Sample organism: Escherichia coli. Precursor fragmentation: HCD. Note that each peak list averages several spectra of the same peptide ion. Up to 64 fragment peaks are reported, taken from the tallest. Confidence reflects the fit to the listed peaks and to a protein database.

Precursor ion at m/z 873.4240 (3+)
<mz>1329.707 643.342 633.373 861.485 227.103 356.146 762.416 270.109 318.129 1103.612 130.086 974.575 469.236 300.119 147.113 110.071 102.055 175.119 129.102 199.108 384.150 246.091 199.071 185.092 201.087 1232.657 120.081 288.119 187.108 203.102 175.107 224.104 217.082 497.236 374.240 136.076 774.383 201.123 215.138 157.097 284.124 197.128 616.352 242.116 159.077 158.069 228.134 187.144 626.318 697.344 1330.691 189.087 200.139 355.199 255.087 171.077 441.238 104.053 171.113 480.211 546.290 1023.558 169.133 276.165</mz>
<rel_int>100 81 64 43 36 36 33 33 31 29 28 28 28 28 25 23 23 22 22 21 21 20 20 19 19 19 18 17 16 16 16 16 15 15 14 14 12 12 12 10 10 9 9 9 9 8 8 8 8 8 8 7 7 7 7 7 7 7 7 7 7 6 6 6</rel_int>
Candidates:
* TTDVTGT[Propionyl]IELPEGVEM[Oxidation]VMPGDNIK: 0.90
Chemical formula: C111H184N26O42S2
Theoretical neutral mass: 2617.2503 Da
Cleavages seen: 7 of 23
Marked peaks:
  147.113 y1
  374.240 y3
  546.290 y5
  643.342 y6
  774.383 y7
  203.102 b2
  318.129 b3
  129.102 y1-H2O
  130.086 y1-NH3
  626.318 y6-NH3
  185.092 b2-H2O
  300.119 b3-H2O
  175.107 a2
  270.109 internal PGD
  284.124 internal PEG
  384.150 internal PGDN
  469.236 internal ELPE
  497.236 internal PGDNI
  102.055 Imm-E
  104.053 Imm-M